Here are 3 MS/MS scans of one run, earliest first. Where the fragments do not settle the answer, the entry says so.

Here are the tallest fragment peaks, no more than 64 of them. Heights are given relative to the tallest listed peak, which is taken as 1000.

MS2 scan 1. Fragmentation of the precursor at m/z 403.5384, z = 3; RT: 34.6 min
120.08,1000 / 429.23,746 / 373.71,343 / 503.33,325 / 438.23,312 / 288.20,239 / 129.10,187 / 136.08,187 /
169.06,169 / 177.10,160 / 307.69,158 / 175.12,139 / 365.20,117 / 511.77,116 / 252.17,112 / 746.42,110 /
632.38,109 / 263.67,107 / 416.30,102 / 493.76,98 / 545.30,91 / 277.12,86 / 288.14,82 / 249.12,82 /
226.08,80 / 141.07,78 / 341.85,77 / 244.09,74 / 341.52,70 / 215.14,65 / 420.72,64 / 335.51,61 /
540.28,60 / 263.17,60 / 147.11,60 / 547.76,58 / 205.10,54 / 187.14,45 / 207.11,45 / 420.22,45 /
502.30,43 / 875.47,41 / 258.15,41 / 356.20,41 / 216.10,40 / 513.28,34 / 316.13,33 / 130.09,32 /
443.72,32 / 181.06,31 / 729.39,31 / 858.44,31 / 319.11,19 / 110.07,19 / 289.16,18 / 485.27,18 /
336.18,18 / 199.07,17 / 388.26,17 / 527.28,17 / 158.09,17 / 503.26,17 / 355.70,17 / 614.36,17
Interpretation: EGFENESKRL (99%)
Chemical formula: C51H81N15O19; Matched intensity: 72%; Protein: Guanylate-binding protein 2 (GBP2, P32456); Position in protein: 561-570
Interpreted peaks:
120.08,1000 (immonium F) / 429.23,746 (y7-H2O++) / 373.71,343 (y6++) / 503.33,325 (y4) / 438.23,312 (y7++) / 288.20,239 (y2) / 129.10,187 (unknown) / 136.08,187 (unknown) /
169.06,169 (b2-H2O) / 177.10,160 (internal-GF-CO) / 307.69,158 (y5-H2O++) / 175.12,139 (unknown) / 365.20,117 (y6-NH3++) / 511.77,116 (y8++) / 252.17,112 (y4++) / 746.42,110 (y6) /
632.38,109 (y5) / 263.67,107 (unknown) / 416.30,102 (y3) / 493.76,98 (unknown) / 545.30,91 (unknown) / 277.12,86 (internal-FE) / 288.14,82 (unknown) / 249.12,82 (internal-FE-CO) /
226.08,80 (internal-EN-H2O) / 141.07,78 (unknown) / 341.85,77 (y8+++ iso1) / 244.09,74 (internal-EN) / 341.52,70 (y8+++) / 215.14,65 (unknown) / 420.72,64 (unknown) / 335.51,61 (unknown) /
540.28,60 (y9++) / 263.17,60 (unknown) / 147.11,60 (unknown) / 547.76,58 (unknown) / 205.10,54 (internal-GF) / 187.14,45 (unknown) / 207.11,45 (unknown) / 420.22,45 (unknown) /
502.30,43 (unknown) / 875.47,41 (y7) / 258.15,41 (unknown) / 356.20,41 (unknown) / 216.10,40 (internal-EN-CO) / 513.28,34 (unknown) / 316.13,33 (b3-H2O) / 130.09,32 (unknown) /
443.72,32 (unknown) / 181.06,31 (unknown) / 729.39,31 (y6-NH3) / 858.44,31 (unknown) / 319.11,19 (unknown) / 110.07,19 (unknown) / 289.16,18 (unknown) / 485.27,18 (unknown) /
336.18,18 (unknown) / 199.07,17 (unknown) / 388.26,17 (unknown) / 527.28,17 (unknown) / 158.09,17 (unknown) / 503.26,17 (y8-NH3++) / 355.70,17 (unknown) / 614.36,17 (y5-H2O)

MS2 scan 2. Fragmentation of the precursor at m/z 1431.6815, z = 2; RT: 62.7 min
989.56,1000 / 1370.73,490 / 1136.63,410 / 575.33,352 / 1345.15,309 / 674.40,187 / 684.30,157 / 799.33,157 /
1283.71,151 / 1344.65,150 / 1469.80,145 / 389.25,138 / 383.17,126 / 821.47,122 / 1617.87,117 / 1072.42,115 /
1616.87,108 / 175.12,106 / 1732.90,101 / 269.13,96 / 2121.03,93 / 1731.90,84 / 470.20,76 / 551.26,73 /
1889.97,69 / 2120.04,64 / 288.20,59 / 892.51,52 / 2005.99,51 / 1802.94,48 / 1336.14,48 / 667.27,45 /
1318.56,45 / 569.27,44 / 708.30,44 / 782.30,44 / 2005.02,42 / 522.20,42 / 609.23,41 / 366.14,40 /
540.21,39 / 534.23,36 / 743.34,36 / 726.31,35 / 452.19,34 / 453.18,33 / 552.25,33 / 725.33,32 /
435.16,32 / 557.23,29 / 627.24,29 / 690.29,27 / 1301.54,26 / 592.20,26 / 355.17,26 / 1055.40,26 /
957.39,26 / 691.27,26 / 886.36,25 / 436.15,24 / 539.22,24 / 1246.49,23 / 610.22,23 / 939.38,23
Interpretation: SSPGNNSVDDSADFVSFFPAFVWTLR (99%)
Chemical formula: C131H184N32O41; Matched intensity: 79%; Protein: Guanylate-binding protein 2 (GBP2, P32456); Position in protein: 156-181
Interpreted peaks:
989.56,1000 (y8) / 1370.73,490 (y11) / 1136.63,410 (y9) / 575.33,352 (y4) / 1345.15,309 (y24++ iso1) / 674.40,187 (y5) / 684.30,157 (unknown) / 799.33,157 (unknown) /
1283.71,151 (y10) / 1344.65,150 (y24++) / 1469.80,145 (y12) / 389.25,138 (y3) / 383.17,126 (internal-PGNN) / 821.47,122 (y6) / 1617.87,117 (y13 iso1) / 1072.42,115 (unknown) /
1616.87,108 (y13) / 175.12,106 (y1) / 1732.90,101 (y14 iso1) / 269.13,96 (internal-PGN) / 2121.03,93 (y18 iso1) / 1731.90,84 (y14) / 470.20,76 (internal-PGNNS) / 551.26,73 (unknown) /
1889.97,69 (y16) / 2120.04,64 (y18) / 288.20,59 (y2) / 892.51,52 (y7) / 2005.99,51 (unknown) / 1802.94,48 (y15) / 1336.14,48 (y24-NH3++) / 667.27,45 (unknown) /
1318.56,45 (unknown) / 569.27,44 (internal-PGNNSV) / 708.30,44 (unknown) / 782.30,44 (unknown) / 2005.02,42 (unknown) / 522.20,42 (unknown) / 609.23,41 (unknown) / 366.14,40 (unknown) /
540.21,39 (b6-NH3) / 534.23,36 (unknown) / 743.34,36 (b8) / 726.31,35 (b8-NH3) / 452.19,34 (unknown) / 453.18,33 (unknown) / 552.25,33 (unknown) / 725.33,32 (b8-H2O) /
435.16,32 (unknown) / 557.23,29 (b6) / 627.24,29 (b7-NH3) / 690.29,27 (unknown) / 1301.54,26 (unknown) / 592.20,26 (unknown) / 355.17,26 (unknown) / 1055.40,26 (unknown) /
957.39,26 (unknown) / 691.27,26 (unknown) / 886.36,25 (unknown) / 436.15,24 (unknown) / 539.22,24 (b6-H2O) / 1246.49,23 (b13) / 610.22,23 (unknown) / 939.38,23 (unknown)

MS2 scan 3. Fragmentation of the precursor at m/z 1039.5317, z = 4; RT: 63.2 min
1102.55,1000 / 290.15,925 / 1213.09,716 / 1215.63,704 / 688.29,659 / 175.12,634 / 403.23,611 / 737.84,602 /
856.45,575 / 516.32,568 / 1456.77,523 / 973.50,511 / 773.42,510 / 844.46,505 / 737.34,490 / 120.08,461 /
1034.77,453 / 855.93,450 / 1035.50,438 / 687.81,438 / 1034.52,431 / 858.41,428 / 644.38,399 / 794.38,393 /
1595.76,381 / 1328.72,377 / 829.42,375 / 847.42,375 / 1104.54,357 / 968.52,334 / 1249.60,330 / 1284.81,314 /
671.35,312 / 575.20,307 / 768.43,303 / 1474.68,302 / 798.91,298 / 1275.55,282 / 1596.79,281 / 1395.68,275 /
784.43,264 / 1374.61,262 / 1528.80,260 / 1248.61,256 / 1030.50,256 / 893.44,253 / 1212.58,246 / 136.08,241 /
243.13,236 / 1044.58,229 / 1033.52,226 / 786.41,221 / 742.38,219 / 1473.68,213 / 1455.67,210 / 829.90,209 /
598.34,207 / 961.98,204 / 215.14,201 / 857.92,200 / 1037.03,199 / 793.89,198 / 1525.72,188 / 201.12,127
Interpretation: [+42.0106]-AKLMVELSKSQDDEIGDGTTGVVVLAGALLEEAEQLLDR (70%) or AKLMVELSK[+42.0106]SQDDEIGDGTTGVVVLAGALLEEAEQLLDR (15%) or AK[+42.0106]LMVELSKSQDDEIGDGTTGVVVLAGALLEEAEQLLDR (5%)
The site of the modification is ambiguous.
Protein: T-complex protein 1 subunit epsilon (CCT5, P48643); Position in protein: 88-126
Interpreted peaks (top candidate):
1102.55,1000 (y9) / 290.15,925 (y2) / 1213.09,716 (unknown) / 1215.63,704 (y10) / 688.29,659 (unknown) / 175.12,634 (y1) / 403.23,611 (y3) / 737.84,602 (unknown) /
856.45,575 (unknown) / 516.32,568 (y4) / 1456.77,523 (y13) / 973.50,511 (y8) / 773.42,510 (y6) / 844.46,505 (y7) / 737.34,490 (unknown) / 120.08,461 (unknown) /
1034.77,453 (unknown) / 855.93,450 (unknown) / 1035.50,438 (unknown) / 687.81,438 (unknown) / 1034.52,431 (unknown) / 858.41,428 (unknown) / 644.38,399 (y5) / 794.38,393 (unknown) /
1595.76,381 (unknown) / 1328.72,377 (y11) / 829.42,375 (unknown) / 847.42,375 (unknown) / 1104.54,357 (unknown) / 968.52,334 (unknown) / 1249.60,330 (unknown) / 1284.81,314 (unknown) /
671.35,312 (unknown) / 575.20,307 (unknown) / 768.43,303 (unknown) / 1474.68,302 (unknown) / 798.91,298 (unknown) / 1275.55,282 (unknown) / 1596.79,281 (unknown) / 1395.68,275 (unknown) /
784.43,264 (unknown) / 1374.61,262 (unknown) / 1528.80,260 (unknown) / 1248.61,256 (unknown) / 1030.50,256 (b19++) / 893.44,253 (unknown) / 1212.58,246 (unknown) / 136.08,241 (unknown) /
243.13,236 (unknown) / 1044.58,229 (unknown) / 1033.52,226 (unknown) / 786.41,221 (unknown) / 742.38,219 (unknown) / 1473.68,213 (unknown) / 1455.67,210 (unknown) / 829.90,209 (unknown) /
598.34,207 (unknown) / 961.98,204 (unknown) / 215.14,201 (unknown) / 857.92,200 (unknown) / 1037.03,199 (unknown) / 793.89,198 (unknown) / 1525.72,188 (unknown) / 201.12,127 (unknown)

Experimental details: organism=Homo sapiens. Fragmentation technique: HCD.